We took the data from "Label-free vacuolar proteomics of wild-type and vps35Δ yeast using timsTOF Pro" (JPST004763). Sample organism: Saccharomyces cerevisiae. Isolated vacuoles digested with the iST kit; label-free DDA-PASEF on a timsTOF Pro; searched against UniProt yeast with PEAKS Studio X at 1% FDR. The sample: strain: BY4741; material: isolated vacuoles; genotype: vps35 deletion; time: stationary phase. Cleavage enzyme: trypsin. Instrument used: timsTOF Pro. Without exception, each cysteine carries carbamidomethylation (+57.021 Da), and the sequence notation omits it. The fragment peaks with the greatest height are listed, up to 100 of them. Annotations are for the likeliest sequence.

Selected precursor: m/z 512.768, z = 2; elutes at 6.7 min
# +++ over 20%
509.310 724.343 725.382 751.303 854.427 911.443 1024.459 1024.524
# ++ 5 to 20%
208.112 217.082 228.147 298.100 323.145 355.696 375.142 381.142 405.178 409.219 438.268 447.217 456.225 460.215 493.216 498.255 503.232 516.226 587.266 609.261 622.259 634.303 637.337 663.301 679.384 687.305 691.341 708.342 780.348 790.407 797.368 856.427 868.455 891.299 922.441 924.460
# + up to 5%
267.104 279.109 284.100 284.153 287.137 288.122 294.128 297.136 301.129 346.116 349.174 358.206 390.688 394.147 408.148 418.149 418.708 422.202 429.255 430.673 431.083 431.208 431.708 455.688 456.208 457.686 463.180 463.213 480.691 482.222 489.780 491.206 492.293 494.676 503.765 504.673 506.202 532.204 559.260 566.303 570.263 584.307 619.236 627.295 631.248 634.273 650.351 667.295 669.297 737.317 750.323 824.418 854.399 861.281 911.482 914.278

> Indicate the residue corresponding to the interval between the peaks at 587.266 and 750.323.
The difference is 163.057, which corresponds to tyrosine (Y), residue mass 163.063.

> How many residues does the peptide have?
Number of residues: 9.

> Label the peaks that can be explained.
438.268 = y3 | 509.310 = y4 | 725.382 = y6 | 854.427 = y7 | 911.443 = y8 | 456.225 = y8++ | 516.226 = b5 | 587.266 = b6 | 750.323 = b7 | 418.708 = y7-H2O++ | 447.217 = y8-H2O++ | 431.208 = b8-NH3++ | 503.765 = precursor-H2O++ | 1024.524 = precursor

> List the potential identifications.
LGESEAYKK [0.99]

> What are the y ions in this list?
y3, y4, y6, y7 and y8.

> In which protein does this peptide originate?
Mitochondrial import inner membrane translocase subunit TIM44 (TIM44, Q01852), residues 82 to 90.